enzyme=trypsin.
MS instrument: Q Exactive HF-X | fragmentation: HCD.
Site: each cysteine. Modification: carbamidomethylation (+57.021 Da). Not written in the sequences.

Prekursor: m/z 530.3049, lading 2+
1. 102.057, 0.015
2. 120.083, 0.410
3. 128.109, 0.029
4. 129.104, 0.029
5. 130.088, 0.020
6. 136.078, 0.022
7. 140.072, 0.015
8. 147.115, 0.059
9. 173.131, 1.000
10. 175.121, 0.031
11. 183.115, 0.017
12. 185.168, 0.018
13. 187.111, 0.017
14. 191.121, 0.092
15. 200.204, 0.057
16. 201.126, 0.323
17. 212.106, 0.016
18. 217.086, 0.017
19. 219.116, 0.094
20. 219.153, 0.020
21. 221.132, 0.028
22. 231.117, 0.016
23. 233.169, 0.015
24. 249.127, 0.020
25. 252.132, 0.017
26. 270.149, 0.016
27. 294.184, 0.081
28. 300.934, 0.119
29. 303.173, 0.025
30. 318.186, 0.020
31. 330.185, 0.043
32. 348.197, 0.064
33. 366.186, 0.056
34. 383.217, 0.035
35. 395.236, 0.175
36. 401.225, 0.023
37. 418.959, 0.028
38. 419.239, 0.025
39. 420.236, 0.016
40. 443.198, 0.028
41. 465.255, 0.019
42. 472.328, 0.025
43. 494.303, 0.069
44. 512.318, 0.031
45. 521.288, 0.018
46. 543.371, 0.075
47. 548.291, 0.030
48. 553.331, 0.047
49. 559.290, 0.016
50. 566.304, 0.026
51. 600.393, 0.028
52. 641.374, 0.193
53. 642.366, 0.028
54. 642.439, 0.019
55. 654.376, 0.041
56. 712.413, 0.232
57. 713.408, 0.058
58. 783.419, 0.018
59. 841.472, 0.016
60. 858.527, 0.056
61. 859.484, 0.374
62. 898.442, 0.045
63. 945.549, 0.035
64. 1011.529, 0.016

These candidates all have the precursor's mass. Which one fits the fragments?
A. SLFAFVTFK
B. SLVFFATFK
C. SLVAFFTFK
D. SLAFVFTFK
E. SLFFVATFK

Select A (SLFAFVTFK). Matched b and y ion counts: 10 for A, 5 for B, 5 for C, 6 for D and 7 for E.

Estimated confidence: 0.99
Fragment annotation: 147.115 -> y1, 294.184 -> y2, 395.236 -> y3, 494.303 -> y4, 641.374 -> y5, 712.413 -> y6, 859.484 -> y7, 201.126 -> b2, 348.197 -> b3, 419.239 -> b4, 566.304 -> b5, 129.104 -> y1-18, 130.088 -> y1-17, 841.472 -> y7-18, 183.115 -> b2-18, 330.185 -> b3-18, 401.225 -> b4-18, 548.291 -> b5-18, 173.131 -> a2, 191.121 -> internal FA-28, 219.116 -> internal FA, 221.132 -> internal TF-28, 231.117 -> internal TF-18, 249.127 -> internal TF, 318.186 -> internal AFV, 366.186 -> internal FAF, 465.255 -> internal FAFV, 120.083 -> immonium F